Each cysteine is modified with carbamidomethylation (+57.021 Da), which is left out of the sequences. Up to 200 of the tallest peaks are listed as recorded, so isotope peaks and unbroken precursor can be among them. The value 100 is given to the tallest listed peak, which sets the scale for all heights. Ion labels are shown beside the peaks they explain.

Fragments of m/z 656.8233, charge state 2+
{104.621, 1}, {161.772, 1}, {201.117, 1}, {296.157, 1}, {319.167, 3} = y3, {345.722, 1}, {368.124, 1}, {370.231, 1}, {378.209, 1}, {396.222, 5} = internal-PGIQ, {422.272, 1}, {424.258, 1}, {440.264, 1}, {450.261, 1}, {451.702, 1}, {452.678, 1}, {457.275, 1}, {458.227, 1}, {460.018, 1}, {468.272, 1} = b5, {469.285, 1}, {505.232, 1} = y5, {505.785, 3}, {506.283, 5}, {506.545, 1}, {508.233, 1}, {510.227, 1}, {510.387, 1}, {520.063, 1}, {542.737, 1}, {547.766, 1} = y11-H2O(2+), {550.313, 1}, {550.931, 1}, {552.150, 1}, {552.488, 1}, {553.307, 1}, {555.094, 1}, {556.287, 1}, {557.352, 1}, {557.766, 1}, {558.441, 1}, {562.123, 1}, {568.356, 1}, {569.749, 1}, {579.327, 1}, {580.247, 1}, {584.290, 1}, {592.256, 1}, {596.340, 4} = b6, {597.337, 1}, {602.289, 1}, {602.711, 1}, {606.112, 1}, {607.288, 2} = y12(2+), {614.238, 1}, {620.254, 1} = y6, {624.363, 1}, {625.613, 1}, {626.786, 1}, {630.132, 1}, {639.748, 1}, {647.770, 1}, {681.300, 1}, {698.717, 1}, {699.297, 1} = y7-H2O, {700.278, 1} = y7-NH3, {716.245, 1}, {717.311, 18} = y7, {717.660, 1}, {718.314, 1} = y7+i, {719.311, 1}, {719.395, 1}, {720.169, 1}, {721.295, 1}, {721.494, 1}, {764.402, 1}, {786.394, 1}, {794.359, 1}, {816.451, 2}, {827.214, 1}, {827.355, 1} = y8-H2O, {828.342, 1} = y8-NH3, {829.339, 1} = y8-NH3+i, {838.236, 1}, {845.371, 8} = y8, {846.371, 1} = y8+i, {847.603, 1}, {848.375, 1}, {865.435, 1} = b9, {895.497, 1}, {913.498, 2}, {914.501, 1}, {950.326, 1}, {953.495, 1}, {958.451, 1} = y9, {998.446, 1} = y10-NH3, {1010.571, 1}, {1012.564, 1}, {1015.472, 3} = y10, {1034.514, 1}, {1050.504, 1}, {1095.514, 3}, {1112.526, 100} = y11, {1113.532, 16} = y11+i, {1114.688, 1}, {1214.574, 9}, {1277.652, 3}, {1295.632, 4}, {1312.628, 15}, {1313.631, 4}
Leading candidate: VTPGIQPDGESGR
Confidence in the match: very strong, 99%
Explained intensity: 66%; Bonds covered: 10 of 12; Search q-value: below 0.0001; Source protein: Vacuolar calcium ion transporter (PDIGIT_LOCUS10592, A0A9W4UK70); Observed mass: 1311.632 Da; Order taken from the database: S11-R13

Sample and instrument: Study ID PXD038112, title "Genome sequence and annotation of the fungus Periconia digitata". This sample is of Periconia digitata origin. Recorded for this sample: strain: Y3 (CNCM I-4278); material: mycelium. Digest: trypsin. Source instrument: timsTOF Pro.